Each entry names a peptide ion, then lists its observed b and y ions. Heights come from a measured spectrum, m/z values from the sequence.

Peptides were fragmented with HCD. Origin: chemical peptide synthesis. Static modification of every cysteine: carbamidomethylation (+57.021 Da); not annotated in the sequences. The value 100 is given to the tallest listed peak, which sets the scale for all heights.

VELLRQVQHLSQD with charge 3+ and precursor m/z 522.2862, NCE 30
134.045 37 y1
229.118 75 b2
262.103 9 y2
342.202 8 b3
349.135 8 y3
462.219 5 y4
552.320 26 b9 2+
599.278 6 y5
608.862 13 b10 2+
612.328 15 y10 2+
652.378 23 b11 2+
668.870 100 y11 2+
733.392 60 y12 2+
739.446 9 b6
966.573 15 b8

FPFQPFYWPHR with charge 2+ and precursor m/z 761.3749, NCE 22
175.119 7 y1
245.128 13 b2
392.197 9 b3
409.231 25 y3
501.751 6 y7 2+
520.255 59 b4
565.780 6 y8 2+
595.310 15 y4
639.314 18 y9 2+
687.841 34 y10 2+
758.373 5 y5
764.377 2 b6
905.442 2 y6
927.440 8 b7
1002.494 100 y7
1113.519 12 b8
1130.553 12 y8
1277.621 10 y9
1347.631 3 b10

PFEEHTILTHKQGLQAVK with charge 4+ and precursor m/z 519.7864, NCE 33
147.113 100 y1
159.113 14 y3 2+
245.128 30 b2
246.181 11 y2
317.218 11 y3
320.640 33 b5 2+
371.164 41 b6 2+
374.171 13 b3
436.272 45 y8 2+
445.235 16 b11 3+
487.921 8 b12 3+
503.214 16 b4
504.801 20 y9 2+
555.325 20 y10 2+
587.309 22 b15 3+
611.339 28 y16 3+
611.867 43 y11 2+
640.273 17 b5
660.362 75 y17 3+
668.409 20 y12 2+
718.933 30 y13 2+
743.441 30 y7
871.536 11 y8
916.505 12 y16 2+

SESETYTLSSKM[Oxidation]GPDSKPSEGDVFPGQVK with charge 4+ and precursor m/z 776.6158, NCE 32
147.113 14 y1
216.134 10 y4 2+
217.082 100 b2
246.181 9 y2
264.661 4 y5 2+
304.114 15 b3
338.195 2 y6 2+
374.240 2 y3
431.261 4 y4
433.157 2 b4
528.314 61 y5
534.204 3 b5
630.317 26 y12 2+
675.382 13 y6
694.364 4 y13 2+
731.688 5 y21 3+
737.880 11 y14 2+
769.383 6 y22 3+
774.451 9 y7
803.065 9 y23 3+
857.420 7 y24 3+
872.431 10 y17 2+
889.478 4 y8
891.102 5 y25 3+
945.949 8 y18 2+
963.127 9 y27 3+
1009.996 5 y19 2+
1075.542 5 y10
1097.028 8 y21 2+
1162.574 6 y11
1204.094 6 y23 2+
1259.627 31 y12

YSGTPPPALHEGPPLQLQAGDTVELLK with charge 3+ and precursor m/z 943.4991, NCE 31
147.113 9 y1
251.103 42 b2
260.197 9 y2
308.124 10 b3
373.281 13 y3
409.172 31 b4
409.237 2 y7 2+
502.324 13 y4
506.225 3 b5
537.295 2 y10 2+
601.392 3 y5
603.277 2 b6
702.440 15 y6
811.462 12 y15 2+
817.467 5 y7
821.915 2 b16 2+
874.488 35 y8
878.457 2 b17 2+
884.451 2 b9
942.486 2 b18 2+
945.525 40 y9
973.023 6 y18 2+
1073.584 23 y10
1113.610 16 y21 2+
1162.136 41 y22 2+
1186.668 24 y11
1210.663 100 y23 2+
1289.697 3 y25 2+
1314.726 9 y12
1333.213 2 y26 2+
1427.810 2 y13
1524.863 3 y14
1621.916 6 y15
1678.937 5 y16
1807.980 2 y17

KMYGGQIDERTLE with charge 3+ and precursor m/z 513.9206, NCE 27
148.060 42 y1
260.143 5 b2
261.145 7 y2
269.128 2 b5 2+
333.157 9 b6 2+
362.192 1 y3
381.685 3 y6 2+
389.699 1 b7 2+
423.206 9 b3
438.227 8 y7 2+
447.213 1 b8 2+
480.228 5 b4
518.293 9 y4
537.249 14 b5
589.785 4 b10 2+
640.309 23 b11 2+
640.810 12 y11 2+
647.336 37 y5
665.308 80 b6
696.851 29 b12 2+
762.363 100 y6
778.392 6 b7
875.447 22 y7
893.419 4 b8

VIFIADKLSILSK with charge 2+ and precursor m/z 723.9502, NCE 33
147.113 21 y1
213.160 96 b2
234.145 45 y2
347.229 20 y3
360.228 65 b3
394.766 1 y7 2+
452.279 3 y8 2+
460.313 7 y4
473.312 9 b4
487.798 15 y9 2+
544.340 30 y10 2+
544.349 30 b5
547.345 21 y5
617.874 90 y11 2+
659.376 2 b6
660.429 20 y6
674.416 21 y12 2+
787.471 1 b7
788.524 20 y7
900.555 8 b8
903.551 36 y8
974.588 100 y9
987.587 8 b9
1087.672 38 y10
1100.671 4 b10
1213.755 1 b11
1234.741 58 y11

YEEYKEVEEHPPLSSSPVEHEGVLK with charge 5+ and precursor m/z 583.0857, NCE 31
147.113 26 y1
260.197 12 y2
293.113 32 b2
336.522 4 y9 3+
341.698 15 y6 2+
357.161 2 b5 2+
406.219 5 y7 2+
416.287 10 y4
422.156 11 b3
455.753 3 y8 2+
493.600 8 y14 3+
504.280 44 y9 2+
525.951 100 y15 3+
545.329 15 y5
547.796 11 y10 2+
548.591 4 b13 3+
571.637 5 y16 3+
585.219 3 b4
591.312 7 y11 2+
614.651 5 y17 3+
634.828 11 y12 2+
657.665 7 y18 3+
668.788 16 b10 2+
682.388 24 y6
690.688 9 y19 3+
691.370 9 y13 2+
717.315 4 b11 2+
733.702 7 y20 3+
739.896 19 y14 2+
776.401 6 y21 3+
788.422 37 y15 2+
811.431 27 y7
822.383 5 b13 2+
842.357 3 b6
851.719 4 b22 3+
909.415 4 b15 2+
910.499 6 y8
952.931 2 b16 2+
1007.552 12 y9
1199.510 5 b9
1268.648 2 y12
1336.569 3 b10

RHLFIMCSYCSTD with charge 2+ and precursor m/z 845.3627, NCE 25
235.092 39 y2
294.167 22 b2
407.251 38 b3
479.741 14 b7 2+
482.155 47 y4
523.257 29 b8 2+
554.320 43 b4
604.789 16 b9 2+
667.404 100 b5
684.804 44 b10 2+
728.320 29 b11 2+
778.844 15 b12 2+
798.444 56 b6
958.475 33 b7
1023.322 17 y8
1045.507 33 b8
1208.570 100 b9
1368.601 34 b10

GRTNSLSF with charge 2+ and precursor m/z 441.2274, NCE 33
166.086 100 y1
214.130 8 b2
215.114 1 b4 2+
253.118 45 y2
258.630 2 b5 2+
315.172 3 b6 2+
315.178 3 b3
358.688 1 b7 2+
429.220 12 b4
516.253 52 b5
629.337 26 b6
716.369 13 b7

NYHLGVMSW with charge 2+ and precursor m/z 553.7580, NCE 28
205.097 84 y1
278.114 1 b2
292.129 100 y2
408.197 1 b7 2+
415.172 22 b3
423.170 7 y3
451.713 4 b8 2+
522.238 2 y4
528.257 19 b4
585.278 19 b5
684.346 71 b6
692.344 1 y6
815.387 63 b7
829.403 4 y7
902.419 44 b8